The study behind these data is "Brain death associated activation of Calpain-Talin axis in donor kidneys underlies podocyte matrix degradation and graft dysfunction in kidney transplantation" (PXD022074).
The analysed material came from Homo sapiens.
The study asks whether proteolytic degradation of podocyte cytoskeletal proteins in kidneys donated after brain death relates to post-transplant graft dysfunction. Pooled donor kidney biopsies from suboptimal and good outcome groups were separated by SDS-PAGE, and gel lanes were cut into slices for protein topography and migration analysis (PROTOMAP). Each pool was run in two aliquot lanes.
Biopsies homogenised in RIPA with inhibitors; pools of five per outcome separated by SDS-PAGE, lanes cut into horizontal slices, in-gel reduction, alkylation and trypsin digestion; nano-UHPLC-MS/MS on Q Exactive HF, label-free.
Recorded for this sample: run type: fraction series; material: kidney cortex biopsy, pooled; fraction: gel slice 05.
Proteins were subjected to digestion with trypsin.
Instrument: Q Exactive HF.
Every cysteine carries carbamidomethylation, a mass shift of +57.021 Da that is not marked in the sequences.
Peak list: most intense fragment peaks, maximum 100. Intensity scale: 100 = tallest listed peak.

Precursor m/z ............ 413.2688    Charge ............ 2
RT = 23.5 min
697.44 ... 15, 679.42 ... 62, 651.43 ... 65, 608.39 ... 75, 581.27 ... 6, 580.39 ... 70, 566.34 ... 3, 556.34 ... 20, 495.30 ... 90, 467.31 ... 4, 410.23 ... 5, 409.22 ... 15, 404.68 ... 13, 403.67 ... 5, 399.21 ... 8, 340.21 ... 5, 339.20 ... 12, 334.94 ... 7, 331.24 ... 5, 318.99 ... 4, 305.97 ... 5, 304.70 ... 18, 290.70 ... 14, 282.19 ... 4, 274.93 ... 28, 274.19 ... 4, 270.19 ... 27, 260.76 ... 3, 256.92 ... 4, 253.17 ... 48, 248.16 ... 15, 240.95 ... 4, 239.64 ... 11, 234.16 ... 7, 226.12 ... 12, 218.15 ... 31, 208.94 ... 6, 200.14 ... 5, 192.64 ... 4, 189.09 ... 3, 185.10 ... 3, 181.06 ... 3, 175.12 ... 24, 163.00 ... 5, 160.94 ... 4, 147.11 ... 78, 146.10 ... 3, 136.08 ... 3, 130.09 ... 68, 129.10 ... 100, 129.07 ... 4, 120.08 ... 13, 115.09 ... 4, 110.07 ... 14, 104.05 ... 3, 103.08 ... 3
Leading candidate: IRPQLAK (90%)
Modifications: none | Calculated mass: 824.5232 Da | Mass error: -0.2 ppm | Cleavages seen: 4 of 6 | Source protein: Kinesin-like protein KIF21A (KIF21A, Q7Z4S6) | Neutral mass: 824.523 Da
Explained peaks:
m/z 147.11: y1
m/z 218.15: y2
m/z 331.24: y3
m/z 556.34: y5
m/z 270.19: b2
m/z 495.30: b4
m/z 248.16: b4++
m/z 608.39: b5
m/z 304.70: b5++
m/z 679.42: b6
m/z 129.10: y1-H2O
m/z 130.09: y1-NH3
m/z 200.14: y2-H2O
m/z 253.17: b2-NH3
m/z 239.64: b4-NH3++
m/z 467.31: a4
m/z 580.39: a5
m/z 651.43: a6
m/z 226.12: int. PQ
m/z 339.20: int. PQL